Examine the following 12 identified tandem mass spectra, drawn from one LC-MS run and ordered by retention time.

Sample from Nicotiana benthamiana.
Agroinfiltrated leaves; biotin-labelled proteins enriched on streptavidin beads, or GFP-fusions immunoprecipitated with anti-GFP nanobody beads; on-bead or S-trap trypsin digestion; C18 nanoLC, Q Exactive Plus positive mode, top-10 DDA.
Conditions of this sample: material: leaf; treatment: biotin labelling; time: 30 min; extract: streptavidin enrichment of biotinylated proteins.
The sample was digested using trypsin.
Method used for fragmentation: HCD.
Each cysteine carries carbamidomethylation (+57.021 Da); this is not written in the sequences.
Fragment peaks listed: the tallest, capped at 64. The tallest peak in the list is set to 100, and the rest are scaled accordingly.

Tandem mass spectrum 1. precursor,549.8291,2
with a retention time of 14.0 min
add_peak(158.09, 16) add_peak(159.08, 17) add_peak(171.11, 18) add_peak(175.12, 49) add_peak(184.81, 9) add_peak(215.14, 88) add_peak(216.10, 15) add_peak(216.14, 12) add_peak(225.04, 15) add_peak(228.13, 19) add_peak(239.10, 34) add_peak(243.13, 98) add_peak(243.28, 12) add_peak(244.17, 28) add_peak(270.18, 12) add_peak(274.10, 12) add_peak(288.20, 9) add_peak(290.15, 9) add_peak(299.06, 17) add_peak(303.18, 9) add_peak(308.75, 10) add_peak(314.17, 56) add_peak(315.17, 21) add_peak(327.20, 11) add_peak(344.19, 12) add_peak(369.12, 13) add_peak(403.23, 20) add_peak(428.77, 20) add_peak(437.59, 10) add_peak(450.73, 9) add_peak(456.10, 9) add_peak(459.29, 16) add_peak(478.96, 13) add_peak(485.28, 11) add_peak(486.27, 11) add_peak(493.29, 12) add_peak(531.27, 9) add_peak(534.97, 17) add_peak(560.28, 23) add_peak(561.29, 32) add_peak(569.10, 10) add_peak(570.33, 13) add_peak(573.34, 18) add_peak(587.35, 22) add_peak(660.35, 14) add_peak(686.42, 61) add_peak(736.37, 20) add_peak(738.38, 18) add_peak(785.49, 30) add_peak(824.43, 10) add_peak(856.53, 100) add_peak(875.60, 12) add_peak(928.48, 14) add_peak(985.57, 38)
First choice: IEAVVQSKPK, secure
Chemical formula: C49H87N13O15 | Theoretical neutral mass: 1097.6445 Da
Fragment annotation: 856.53 -> y8+; 243.13 -> b2+; 215.14 -> a2+; 686.42 -> y6+; 314.17 -> b3+; 985.57 -> y9+; 785.49 -> y7+; 244.17 -> y2+; 587.35 -> y5+; 315.17 -> int(VQS); 428.77 -> y8++; 228.13 -> int(VQ); 171.11 -> int(AV); 459.29 -> y4+; 216.10 -> int(QS); 570.33 -> y5-NH3+; 493.29 -> y9++; 344.19 -> int(QSK); 216.14 -> int(SK); 270.18 -> int(AVV); 327.20 -> int(VVQ)

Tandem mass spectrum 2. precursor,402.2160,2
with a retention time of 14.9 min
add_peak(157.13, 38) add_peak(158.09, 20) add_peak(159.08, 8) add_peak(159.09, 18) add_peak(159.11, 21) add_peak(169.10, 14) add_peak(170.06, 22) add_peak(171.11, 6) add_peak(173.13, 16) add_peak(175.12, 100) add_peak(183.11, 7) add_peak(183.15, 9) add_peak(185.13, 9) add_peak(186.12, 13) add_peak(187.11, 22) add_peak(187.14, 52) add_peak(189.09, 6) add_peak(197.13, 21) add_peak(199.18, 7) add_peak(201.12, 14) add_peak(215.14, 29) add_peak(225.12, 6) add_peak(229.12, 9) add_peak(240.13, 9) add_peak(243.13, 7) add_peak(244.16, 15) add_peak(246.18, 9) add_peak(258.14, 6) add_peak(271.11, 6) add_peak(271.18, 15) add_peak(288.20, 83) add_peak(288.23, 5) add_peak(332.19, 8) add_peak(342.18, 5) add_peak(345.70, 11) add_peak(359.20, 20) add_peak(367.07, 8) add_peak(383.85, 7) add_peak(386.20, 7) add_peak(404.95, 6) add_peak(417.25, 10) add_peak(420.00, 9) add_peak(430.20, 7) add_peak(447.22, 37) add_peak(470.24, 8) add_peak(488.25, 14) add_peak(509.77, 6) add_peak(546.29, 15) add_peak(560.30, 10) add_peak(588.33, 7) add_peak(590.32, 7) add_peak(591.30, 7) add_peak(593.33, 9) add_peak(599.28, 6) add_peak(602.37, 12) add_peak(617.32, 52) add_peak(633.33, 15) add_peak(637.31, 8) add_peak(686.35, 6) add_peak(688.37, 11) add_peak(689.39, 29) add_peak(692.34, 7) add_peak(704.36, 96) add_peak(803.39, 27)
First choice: VSAEELR, secure
Chemical formula: C33H58N10O13 | Theoretical neutral mass: 802.4185 Da
Fragment annotation: 175.12 -> y1+; 704.36 -> y6+; 288.20 -> y2+; 617.32 -> y5+; 215.14 -> int(EL-CO); 187.11 -> b2+; 159.11 -> a2+; 158.09 -> y1-NH3+; 546.29 -> y4+; 271.18 -> y2-NH3+; 169.10 -> b2-H2O+; 417.25 -> y3+; 240.13 -> b3-H2O+; 159.08 -> int(SA); 243.13 -> int(EL); 225.12 -> int(EL-H2O); 686.35 -> y6-H2O+; 258.14 -> b3+

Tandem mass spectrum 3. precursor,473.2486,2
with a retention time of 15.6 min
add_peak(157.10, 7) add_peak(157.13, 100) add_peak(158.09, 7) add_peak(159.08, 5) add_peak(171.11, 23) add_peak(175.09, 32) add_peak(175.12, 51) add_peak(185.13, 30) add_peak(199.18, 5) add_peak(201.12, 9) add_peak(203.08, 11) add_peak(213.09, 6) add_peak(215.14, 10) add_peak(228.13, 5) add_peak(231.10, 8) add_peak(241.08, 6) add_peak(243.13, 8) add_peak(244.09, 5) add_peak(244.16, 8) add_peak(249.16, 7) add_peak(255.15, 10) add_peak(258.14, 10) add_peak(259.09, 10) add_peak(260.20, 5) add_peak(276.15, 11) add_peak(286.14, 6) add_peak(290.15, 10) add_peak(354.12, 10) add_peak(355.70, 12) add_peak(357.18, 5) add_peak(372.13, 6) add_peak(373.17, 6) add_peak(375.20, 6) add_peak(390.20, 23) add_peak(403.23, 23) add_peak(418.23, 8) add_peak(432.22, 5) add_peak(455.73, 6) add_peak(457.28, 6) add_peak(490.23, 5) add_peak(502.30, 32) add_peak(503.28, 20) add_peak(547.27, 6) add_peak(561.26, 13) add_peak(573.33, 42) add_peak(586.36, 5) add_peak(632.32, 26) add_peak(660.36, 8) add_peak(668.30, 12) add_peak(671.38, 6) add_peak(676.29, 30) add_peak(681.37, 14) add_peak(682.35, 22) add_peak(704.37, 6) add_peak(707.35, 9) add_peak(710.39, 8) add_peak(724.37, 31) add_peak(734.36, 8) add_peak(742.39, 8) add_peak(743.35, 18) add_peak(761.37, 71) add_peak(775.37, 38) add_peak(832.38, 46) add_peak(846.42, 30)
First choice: VADLEAAEK, probable
Chemical formula: C40H68N10O16 | Theoretical neutral mass: 944.4815 Da
Fragment annotation: 775.37 -> y7+; 846.42 -> y8+; 171.11 -> b2+; 276.15 -> y2+; 258.14 -> a3+; 418.23 -> y4+; 660.36 -> y6+; 547.27 -> y5+; 286.14 -> b3+
Apparently also in the isolation window: ALEEINEK/2 at m/z 473.25, with 185.13 -> b2+; 390.20 -> y3+; 503.28 -> y4+; 632.32 -> y5+; 761.37 -> y6+

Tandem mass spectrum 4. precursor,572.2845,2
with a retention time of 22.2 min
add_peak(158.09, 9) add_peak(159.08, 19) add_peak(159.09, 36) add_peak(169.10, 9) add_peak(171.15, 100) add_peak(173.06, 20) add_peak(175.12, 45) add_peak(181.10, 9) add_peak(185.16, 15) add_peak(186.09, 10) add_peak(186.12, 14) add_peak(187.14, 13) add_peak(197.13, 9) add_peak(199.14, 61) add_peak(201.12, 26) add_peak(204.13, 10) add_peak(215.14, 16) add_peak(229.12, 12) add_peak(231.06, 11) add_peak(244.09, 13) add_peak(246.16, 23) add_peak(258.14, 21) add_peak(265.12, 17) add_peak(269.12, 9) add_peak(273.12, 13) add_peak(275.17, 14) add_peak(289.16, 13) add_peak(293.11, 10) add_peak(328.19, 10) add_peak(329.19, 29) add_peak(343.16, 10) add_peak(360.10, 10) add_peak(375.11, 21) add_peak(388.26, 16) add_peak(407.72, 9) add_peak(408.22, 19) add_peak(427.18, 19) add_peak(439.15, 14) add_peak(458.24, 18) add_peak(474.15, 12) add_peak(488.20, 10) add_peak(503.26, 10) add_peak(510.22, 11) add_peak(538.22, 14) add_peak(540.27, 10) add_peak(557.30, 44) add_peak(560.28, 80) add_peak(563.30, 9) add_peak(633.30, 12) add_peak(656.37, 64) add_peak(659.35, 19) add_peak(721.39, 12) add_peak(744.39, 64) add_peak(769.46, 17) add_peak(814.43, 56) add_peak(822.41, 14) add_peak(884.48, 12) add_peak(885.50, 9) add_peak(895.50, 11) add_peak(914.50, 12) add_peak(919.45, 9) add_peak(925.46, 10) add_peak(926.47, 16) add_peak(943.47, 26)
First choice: DGSDIVVEGPR, secure
Chemical formula: C47H78N14O19 | Theoretical neutral mass: 1142.5568 Da
Fragment annotation: 656.37 -> y6+; 175.12 -> y1+; 557.30 -> y5+; 329.19 -> y3+; 375.11 -> b4+; 173.06 -> b2+; 458.24 -> y4+; 769.46 -> y7+; 884.48 -> y8+; 540.27 -> y5-NH3+; 488.20 -> b5+; 328.19 -> int(DIV); 158.09 -> y1-NH3+

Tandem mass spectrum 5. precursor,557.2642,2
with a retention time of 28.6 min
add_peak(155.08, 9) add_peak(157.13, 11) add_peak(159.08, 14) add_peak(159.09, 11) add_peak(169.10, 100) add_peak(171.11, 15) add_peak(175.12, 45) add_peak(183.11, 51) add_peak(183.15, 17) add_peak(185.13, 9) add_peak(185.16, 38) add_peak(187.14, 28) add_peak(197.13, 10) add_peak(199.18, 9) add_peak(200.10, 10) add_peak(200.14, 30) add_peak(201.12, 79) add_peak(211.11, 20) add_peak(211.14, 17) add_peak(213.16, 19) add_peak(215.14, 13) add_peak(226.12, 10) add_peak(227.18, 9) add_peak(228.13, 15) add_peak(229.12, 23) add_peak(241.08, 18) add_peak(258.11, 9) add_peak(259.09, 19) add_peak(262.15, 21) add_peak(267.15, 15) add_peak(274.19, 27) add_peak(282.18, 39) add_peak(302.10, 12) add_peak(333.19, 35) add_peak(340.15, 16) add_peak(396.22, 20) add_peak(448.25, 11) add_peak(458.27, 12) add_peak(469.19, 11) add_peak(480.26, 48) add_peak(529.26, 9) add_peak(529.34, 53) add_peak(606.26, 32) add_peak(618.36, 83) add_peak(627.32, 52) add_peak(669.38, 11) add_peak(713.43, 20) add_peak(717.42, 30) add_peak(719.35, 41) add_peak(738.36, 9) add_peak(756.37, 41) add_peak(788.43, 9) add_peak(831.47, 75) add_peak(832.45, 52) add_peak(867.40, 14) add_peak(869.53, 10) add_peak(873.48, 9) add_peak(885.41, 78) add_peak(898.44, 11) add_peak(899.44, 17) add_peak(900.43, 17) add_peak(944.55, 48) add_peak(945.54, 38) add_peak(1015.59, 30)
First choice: EVEEFFASR, secure
Chemical formula: C50H72N12O17 | Theoretical neutral mass: 1112.5138 Da
Fragment annotation: 201.12 -> a2+; 885.41 -> y7+; 627.32 -> y5+; 480.26 -> y4+; 175.12 -> y1+; 756.37 -> y6+; 333.19 -> y3+; 229.12 -> b2+; 262.15 -> y2+; 211.11 -> b2-H2O+; 340.15 -> b3-H2O+; 867.40 -> y7-H2O+; 469.19 -> b4-H2O+; 738.36 -> y6-H2O+

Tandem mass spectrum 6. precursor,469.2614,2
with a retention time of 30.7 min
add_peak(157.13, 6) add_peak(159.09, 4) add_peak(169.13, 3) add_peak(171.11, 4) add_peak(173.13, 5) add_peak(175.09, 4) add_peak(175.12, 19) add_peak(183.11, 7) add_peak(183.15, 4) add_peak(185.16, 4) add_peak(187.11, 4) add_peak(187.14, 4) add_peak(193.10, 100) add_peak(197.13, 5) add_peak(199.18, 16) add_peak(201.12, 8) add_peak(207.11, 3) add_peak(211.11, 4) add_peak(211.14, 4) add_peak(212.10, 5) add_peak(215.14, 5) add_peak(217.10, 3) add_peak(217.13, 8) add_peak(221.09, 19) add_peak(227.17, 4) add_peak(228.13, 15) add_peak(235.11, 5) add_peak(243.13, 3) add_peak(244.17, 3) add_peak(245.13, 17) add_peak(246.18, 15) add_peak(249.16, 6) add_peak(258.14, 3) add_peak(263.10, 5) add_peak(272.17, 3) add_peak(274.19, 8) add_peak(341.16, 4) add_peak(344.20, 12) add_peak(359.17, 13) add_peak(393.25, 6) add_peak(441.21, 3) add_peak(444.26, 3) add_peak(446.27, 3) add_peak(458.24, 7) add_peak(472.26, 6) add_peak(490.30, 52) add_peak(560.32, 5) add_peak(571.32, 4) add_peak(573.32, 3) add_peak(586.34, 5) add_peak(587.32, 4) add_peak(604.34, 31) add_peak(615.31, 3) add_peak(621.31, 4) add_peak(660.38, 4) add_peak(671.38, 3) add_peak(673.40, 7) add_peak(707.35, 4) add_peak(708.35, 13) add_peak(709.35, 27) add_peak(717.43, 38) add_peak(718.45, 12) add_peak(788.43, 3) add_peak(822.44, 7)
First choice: GYINPFVK, secure
Chemical formula: C46H68N10O11 | Theoretical neutral mass: 936.5069 Da
Fragment annotation: 193.10 -> a2+; 490.30 -> y4+; 717.43 -> y6+; 604.34 -> y5+; 221.09 -> b2+; 245.13 -> int(PF); 228.13 -> int(IN); 246.18 -> y2+; 359.17 -> int(NPF); 344.20 -> int(PFV); 217.13 -> int(PF-CO); 458.24 -> int(NPFV); 472.26 -> int(INPF); 393.25 -> y3+; 212.10 -> int(NP); 587.32 -> y5-NH3+

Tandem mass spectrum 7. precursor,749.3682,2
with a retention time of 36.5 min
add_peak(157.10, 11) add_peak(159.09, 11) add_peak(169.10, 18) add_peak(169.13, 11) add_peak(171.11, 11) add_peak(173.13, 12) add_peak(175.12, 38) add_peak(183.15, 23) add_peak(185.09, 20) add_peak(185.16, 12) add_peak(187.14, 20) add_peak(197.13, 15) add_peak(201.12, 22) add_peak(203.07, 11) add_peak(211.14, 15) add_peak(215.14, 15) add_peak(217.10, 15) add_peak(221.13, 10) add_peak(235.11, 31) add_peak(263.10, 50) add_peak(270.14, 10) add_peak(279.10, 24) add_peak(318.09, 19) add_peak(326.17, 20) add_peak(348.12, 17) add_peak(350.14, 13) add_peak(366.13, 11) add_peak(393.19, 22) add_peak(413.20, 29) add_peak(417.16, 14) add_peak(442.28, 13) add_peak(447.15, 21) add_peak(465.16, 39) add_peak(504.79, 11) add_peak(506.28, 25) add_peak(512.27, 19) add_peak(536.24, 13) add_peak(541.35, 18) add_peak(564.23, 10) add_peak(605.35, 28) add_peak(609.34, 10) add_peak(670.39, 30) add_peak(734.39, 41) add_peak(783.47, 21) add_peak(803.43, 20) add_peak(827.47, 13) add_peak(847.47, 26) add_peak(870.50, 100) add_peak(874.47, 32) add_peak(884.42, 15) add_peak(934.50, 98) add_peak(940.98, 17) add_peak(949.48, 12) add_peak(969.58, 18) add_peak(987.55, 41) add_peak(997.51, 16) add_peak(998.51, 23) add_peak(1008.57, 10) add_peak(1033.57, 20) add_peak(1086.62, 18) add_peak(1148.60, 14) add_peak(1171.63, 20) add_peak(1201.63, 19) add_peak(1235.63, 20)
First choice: FDSDVSLEVIAM[+15.9949]R, secure
Chemical formula: C64H104N16O23S | Theoretical neutral mass: 1496.7181 Da
Fragment annotation: 870.50 -> y8-CH4SO+; 934.50 -> y8+; 263.10 -> b2+; 734.39 -> y6+; 465.16 -> b4+; 175.12 -> y1+; 235.11 -> a2+; 670.39 -> y6-CH4SO+; 605.35 -> y5+; 847.47 -> y7+; 506.28 -> y4+; 393.19 -> y3+; 783.47 -> y7-CH4SO+; 447.15 -> b4-H2O+; 1033.57 -> y9+; 1235.63 -> y11+; 1171.63 -> y11-CH4SO+; 318.09 -> int(DSD); 541.35 -> y5-CH4SO+; 417.16 -> int(DSDV); 1148.60 -> y10+; 536.24 -> a5+; 350.14 -> b3+; 442.28 -> y4-CH4SO+; 564.23 -> b5+

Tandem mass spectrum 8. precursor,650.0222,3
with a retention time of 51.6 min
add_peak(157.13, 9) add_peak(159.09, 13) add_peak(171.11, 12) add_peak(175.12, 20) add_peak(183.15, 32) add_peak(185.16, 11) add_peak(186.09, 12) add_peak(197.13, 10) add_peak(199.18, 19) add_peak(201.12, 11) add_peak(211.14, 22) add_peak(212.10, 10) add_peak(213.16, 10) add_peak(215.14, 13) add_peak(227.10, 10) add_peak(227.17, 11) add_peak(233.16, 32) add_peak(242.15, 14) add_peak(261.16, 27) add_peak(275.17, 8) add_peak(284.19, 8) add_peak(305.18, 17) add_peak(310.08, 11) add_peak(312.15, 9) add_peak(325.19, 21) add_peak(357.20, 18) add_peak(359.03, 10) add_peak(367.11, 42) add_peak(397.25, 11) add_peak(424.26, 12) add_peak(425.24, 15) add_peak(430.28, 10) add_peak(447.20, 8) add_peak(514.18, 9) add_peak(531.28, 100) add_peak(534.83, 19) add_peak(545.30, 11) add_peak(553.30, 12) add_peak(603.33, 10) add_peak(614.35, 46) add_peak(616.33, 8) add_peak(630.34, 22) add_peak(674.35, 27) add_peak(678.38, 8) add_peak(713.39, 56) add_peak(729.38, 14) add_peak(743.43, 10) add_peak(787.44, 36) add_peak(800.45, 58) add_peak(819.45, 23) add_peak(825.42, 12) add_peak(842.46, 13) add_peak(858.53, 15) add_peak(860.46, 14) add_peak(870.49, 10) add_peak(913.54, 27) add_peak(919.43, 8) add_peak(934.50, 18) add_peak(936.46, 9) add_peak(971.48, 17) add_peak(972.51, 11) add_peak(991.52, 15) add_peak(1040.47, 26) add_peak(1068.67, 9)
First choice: ANNFVFVSGVLGLVPETGK, secure
Chemical formula: C90H142N22O26 | Theoretical neutral mass: 1947.0466 Da
Fragment annotation: 531.28 -> y5+; 800.45 -> y8+; 913.54 -> y9+; 630.34 -> y6+; 305.18 -> y3+; 186.09 -> b2+; 743.43 -> y7+; 936.46 -> b9+; 919.43 -> b9-NH3+; 447.20 -> b4+; 284.19 -> int(LGL)

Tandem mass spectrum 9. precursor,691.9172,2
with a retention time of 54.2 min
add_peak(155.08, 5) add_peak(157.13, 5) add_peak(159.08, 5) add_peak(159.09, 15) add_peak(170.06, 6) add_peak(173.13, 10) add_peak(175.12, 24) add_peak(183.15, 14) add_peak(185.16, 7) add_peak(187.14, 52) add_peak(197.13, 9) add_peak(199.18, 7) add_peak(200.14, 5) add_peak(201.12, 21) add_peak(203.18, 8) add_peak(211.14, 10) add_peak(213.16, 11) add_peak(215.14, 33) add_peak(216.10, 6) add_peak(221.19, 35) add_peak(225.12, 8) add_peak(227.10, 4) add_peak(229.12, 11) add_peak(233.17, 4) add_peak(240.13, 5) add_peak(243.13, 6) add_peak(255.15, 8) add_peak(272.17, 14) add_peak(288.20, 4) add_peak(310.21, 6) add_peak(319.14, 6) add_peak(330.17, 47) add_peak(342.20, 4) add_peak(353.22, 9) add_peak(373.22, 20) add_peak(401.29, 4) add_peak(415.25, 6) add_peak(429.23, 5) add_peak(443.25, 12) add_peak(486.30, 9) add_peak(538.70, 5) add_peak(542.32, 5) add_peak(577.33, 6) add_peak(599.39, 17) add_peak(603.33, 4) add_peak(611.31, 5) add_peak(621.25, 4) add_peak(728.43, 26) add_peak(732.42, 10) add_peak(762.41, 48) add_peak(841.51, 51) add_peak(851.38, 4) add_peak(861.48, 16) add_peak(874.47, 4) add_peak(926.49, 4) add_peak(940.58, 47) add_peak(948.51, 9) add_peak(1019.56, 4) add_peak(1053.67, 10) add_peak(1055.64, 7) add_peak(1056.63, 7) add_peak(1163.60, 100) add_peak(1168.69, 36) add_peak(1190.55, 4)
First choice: TLDIVLELITPR, secure
Chemical formula: C63H111N15O19 | Theoretical neutral mass: 1381.8181 Da
Fragment annotation: 187.14 -> a2+; 841.51 -> y7+; 940.58 -> y8+; 330.17 -> b3+; 1168.69 -> y10+; 215.14 -> b2+; 728.43 -> y6+; 175.12 -> y1+; 201.12 -> int(LD-CO); 373.22 -> y3+; 599.39 -> y5+; 272.17 -> y2+; 443.25 -> b4+; 229.12 -> int(LD); 213.16 -> int(IV); 1053.67 -> y9+; 197.13 -> b2-H2O+; 486.30 -> y4+; 225.12 -> int(LE-H2O); 255.15 -> y2-NH3+; 185.16 -> int(IV-CO); 415.25 -> a4+; 243.13 -> int(LE); 542.32 -> b5+; 342.20 -> int(LDI)

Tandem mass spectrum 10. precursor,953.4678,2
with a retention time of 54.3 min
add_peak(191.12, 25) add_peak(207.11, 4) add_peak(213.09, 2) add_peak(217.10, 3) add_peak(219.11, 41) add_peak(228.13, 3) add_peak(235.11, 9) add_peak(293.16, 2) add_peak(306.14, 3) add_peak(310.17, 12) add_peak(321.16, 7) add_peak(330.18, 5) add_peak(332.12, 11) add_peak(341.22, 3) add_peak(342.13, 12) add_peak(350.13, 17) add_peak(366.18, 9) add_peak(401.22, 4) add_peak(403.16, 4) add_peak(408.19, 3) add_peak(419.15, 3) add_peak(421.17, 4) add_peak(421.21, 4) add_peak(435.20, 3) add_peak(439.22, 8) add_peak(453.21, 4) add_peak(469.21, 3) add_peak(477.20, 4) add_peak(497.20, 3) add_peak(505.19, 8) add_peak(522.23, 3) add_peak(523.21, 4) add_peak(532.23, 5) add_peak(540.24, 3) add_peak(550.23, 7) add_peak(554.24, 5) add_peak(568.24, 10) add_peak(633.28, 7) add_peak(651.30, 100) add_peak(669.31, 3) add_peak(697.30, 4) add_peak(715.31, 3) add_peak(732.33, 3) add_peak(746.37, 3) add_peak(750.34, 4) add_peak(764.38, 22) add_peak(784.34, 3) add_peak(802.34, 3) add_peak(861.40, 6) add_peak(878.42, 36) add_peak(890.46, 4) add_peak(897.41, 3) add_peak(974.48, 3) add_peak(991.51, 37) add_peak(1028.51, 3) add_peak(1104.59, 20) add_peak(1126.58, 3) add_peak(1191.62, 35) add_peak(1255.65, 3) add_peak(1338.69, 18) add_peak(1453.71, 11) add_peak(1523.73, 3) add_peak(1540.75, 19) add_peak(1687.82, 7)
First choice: FAFSDFSLLNLPDEYK, secure
Chemical formula: C91H128N18O27 | Theoretical neutral mass: 1904.9196 Da
Fragment annotation: 651.30 -> y5+; 219.11 -> b2+; 991.51 -> y8+; 878.42 -> y7+; 1191.62 -> y10+; 191.12 -> a2+; 764.38 -> y6+; 1104.59 -> y9+; 1540.75 -> y13+; 1338.69 -> y11+; 350.13 -> int(FSD); 342.13 -> int(PDE); 310.17 -> y2+; 1453.71 -> y12+; 332.12 -> int(FSD-H2O); 568.24 -> b5+; 366.18 -> b3+; 235.11 -> int(FS); 505.19 -> int(PDEY); 439.22 -> y3+; 550.23 -> b5-H2O+; 633.28 -> y5-H2O+; 1687.82 -> y14+; 861.40 -> y7-NH3+; 554.24 -> y4+; 421.21 -> y3-H2O+; 207.11 -> int(FS-CO); 421.17 -> int(AFSD); 453.21 -> b4+; 497.20 -> int(FSDF); 435.20 -> b4-H2O+; 897.41 -> b8-H2O+; 540.24 -> a5+; 228.13 -> int(LN); 974.48 -> y8-NH3+; 217.10 -> int(FS-H2O); 802.34 -> b7+; 306.14 -> int(AFS); 715.31 -> b6+; 341.22 -> int(LLN); 1028.51 -> b9+; 1523.73 -> y13-NH3+; 746.37 -> y6-H2O+; 213.09 -> int(PD)

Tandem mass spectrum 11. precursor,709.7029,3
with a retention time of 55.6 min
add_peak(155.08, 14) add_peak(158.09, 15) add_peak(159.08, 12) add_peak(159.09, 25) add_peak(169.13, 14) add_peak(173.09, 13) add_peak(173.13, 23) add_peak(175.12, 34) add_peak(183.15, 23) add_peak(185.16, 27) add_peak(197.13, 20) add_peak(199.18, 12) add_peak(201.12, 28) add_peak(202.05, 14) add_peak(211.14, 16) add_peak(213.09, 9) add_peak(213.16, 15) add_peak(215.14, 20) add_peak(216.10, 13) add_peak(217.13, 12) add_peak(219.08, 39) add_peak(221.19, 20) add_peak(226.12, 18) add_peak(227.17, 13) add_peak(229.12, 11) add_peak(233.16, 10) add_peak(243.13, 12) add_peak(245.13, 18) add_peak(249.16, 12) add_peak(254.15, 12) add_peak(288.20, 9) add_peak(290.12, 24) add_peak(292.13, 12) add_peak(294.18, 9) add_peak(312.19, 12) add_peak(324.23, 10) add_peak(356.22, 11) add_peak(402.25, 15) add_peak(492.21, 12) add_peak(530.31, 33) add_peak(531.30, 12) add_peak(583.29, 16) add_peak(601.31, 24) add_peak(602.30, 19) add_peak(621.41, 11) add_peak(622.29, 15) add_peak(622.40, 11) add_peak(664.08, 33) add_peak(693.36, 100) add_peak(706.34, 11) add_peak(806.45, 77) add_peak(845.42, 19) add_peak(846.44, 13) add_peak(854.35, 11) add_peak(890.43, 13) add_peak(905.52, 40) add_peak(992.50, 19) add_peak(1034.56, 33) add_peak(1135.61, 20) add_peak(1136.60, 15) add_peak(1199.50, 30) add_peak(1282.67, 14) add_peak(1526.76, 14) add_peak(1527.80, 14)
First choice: AM[+15.9949]APLTPFFTEVLYQNLR, secure
Chemical formula: C99H151N23O27S | Theoretical neutral mass: 2126.0870 Da
Fragment annotation: 693.36 -> y5+; 806.45 -> y6+; 905.52 -> y7+; 219.08 -> b2+; 175.12 -> y1+; 1034.56 -> y8+; 530.31 -> y4+; 201.12 -> int(EV-CO); 185.16 -> int(VL-CO); 290.12 -> b3+; 601.31 -> b6+; 183.15 -> int(PL-CO); 1135.61 -> y9+; 215.14 -> int(LT); 197.13 -> int(LT-H2O); 992.50 -> b9+; 845.42 -> b8+; 245.13 -> int(PF); 226.12 -> b3-CH4SO+; 211.14 -> int(PL); 583.29 -> b6-H2O+; 213.16 -> int(VL); 402.25 -> y3+; 622.29 -> int(PFFTE); 158.09 -> y1-NH3+; 1282.67 -> y10+; 155.08 -> b2-CH4SO+; 292.13 -> int(YQ); 312.19 -> int(PLT); 217.13 -> int(PF-CO); 229.12 -> int(EV); 294.18 -> int(PLT-H2O); 288.20 -> y2+

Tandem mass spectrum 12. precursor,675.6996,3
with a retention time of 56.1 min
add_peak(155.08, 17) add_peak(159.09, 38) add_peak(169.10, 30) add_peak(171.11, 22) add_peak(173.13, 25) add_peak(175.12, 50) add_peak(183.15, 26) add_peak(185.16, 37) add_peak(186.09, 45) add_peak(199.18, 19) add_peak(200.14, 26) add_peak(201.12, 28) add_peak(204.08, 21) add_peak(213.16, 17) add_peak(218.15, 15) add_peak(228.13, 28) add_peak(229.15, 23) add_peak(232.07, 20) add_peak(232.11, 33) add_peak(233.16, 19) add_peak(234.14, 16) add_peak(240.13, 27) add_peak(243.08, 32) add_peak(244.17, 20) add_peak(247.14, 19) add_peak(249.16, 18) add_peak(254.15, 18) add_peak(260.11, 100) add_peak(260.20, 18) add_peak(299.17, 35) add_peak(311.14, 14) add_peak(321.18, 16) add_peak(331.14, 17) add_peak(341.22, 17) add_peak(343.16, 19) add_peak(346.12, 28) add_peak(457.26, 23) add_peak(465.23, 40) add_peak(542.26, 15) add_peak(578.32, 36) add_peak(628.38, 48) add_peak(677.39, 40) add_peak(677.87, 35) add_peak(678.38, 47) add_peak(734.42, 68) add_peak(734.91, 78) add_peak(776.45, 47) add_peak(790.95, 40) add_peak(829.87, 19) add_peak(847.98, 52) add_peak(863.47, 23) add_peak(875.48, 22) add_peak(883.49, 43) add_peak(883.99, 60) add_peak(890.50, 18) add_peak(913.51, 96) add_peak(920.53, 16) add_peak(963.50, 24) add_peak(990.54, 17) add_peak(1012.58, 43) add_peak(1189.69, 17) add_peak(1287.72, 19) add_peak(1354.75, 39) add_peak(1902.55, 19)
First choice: VCANLLNDLVHVVIGSSSK, secure
Chemical formula: C87H149N25O28S | Theoretical neutral mass: 2024.0725 Da
Fragment annotation: 260.11 -> b2+; 913.51 -> y9+; 734.91 -> y14++ isotope; 734.42 -> y14++; 883.99 -> y17++ isotope; 847.98 -> y16++; 776.45 -> y8+; 186.09 -> int(AN); 1012.58 -> y10+; 883.49 -> y17++; 465.23 -> y5+; 790.95 -> y15++; 677.39 -> y7+; 1354.75 -> y13+; 185.16 -> int(LV-CO); 578.32 -> y6+; 677.87 -> y13++; 299.17 -> int(ANL); 232.11 -> a2+; 228.13 -> int(NL); 346.12 -> int(CAN); 200.14 -> int(NL-CO); 963.50 -> y18++; 457.26 -> y9++; 171.11 -> int(IG); 204.08 -> int(CA-CO); 232.07 -> int(CA); 343.16 -> int(LND); 331.14 -> b3+; 213.16 -> int(LV); 341.22 -> int(NLL); 321.18 -> y3+; 234.14 -> y2+